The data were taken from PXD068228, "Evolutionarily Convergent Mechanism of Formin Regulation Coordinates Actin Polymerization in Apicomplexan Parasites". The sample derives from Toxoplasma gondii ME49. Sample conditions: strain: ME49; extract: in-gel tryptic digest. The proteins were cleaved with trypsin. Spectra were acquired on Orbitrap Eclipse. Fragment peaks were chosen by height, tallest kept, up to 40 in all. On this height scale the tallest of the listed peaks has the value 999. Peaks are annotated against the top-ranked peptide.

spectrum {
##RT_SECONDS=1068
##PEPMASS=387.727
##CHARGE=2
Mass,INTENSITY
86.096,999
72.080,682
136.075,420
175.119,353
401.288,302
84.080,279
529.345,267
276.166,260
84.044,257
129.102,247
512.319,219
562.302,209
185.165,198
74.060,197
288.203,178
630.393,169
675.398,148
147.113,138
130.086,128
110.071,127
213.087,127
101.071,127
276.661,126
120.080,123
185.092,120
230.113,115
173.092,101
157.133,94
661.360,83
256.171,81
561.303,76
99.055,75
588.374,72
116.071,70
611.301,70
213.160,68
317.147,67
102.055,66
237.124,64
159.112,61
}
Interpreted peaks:
y1: 175.119
y2: 288.203
y3: 401.288
y4: 529.345
y5: 630.393
y4-NH3: 512.319
int(STQ): 317.147
T immonium: 74.060
Q-NH3 immonium: 84.044
L/I immonium: 86.096
Q immonium: 101.071
Best hit: GSTQLLR
Certainty: 0.99
PTMs: none | Chemical formula: C32H59N11O11 | Matched intensity: 41% | Cleavages seen: 5 of 6 | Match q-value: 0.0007